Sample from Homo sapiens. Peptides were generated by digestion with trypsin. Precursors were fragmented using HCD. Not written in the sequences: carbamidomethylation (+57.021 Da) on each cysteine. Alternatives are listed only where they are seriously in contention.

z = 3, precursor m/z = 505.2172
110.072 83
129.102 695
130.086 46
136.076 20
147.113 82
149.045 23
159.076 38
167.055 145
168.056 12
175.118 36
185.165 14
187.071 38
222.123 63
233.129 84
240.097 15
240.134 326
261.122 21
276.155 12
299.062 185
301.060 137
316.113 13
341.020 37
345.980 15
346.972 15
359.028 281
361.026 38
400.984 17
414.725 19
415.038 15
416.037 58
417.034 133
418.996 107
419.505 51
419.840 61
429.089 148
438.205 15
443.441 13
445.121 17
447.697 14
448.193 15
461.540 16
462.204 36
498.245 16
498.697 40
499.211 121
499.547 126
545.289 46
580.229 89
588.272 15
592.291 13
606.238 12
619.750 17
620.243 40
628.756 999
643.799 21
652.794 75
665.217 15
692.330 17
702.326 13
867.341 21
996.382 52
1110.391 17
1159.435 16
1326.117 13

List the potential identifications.
  EKPYECDRCEK	0.99

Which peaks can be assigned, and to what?
y1 +K at 147.113 | y2 +E at 276.155 | y4 +RC at 592.291 | y6 +CD at 867.341 | y7 +E at 996.382 | y7^2+ at 498.697 | y8 +Y at 1159.435 | y8^2+ at 580.229 | y9^2+ +P at 628.756 | y9^3+ at 419.505 | y10^3+ +K at 462.204 | b9^2+ at 619.750 | y1-H2O at 129.102 | y1-NH3 at 130.086 | y9-NH3^2+ at 620.243 | b2-H2O at 240.134 | prec-H2O^3+ at 499.211 | prec-NH3^3+ at 499.547 | internal PY-CO at 233.129 | internal PY at 261.122 | imm. Y at 136.076 | y9^3+ isotope at 419.840